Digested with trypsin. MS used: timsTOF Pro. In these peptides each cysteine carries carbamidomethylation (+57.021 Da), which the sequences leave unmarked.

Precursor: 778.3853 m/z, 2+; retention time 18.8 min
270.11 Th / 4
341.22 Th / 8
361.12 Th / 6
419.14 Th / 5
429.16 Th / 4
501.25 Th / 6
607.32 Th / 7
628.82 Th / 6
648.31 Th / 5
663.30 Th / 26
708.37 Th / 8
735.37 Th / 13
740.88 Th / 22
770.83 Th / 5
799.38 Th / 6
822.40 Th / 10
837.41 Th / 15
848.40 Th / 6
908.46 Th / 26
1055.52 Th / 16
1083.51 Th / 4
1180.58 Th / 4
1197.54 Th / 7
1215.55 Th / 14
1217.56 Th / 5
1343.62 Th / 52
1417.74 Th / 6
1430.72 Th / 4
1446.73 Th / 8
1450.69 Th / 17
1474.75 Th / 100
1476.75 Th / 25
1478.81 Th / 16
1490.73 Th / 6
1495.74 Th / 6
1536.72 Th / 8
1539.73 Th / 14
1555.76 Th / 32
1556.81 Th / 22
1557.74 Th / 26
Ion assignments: y_5 at 607.32, y_6 at 708.37, y_7 at 837.41, y_8 at 908.46, y_9 at 1055.52, y_10 at 1215.55, y_11 at 1343.62, b_3 at 341.22, b_4 at 501.25, b_5 at 648.31, b_7 at 848.40, y_10-H2O at 1197.54, y_11-H2O 2+ at 663.30, precursor at 1555.76
Match: VIQCFAETGQFQK
Est. probability: 0.99
Modified residues: only the fixed ones; Molecular formula: C69H106N18O21S; Monoisotopic mass: 1554.7501 Da; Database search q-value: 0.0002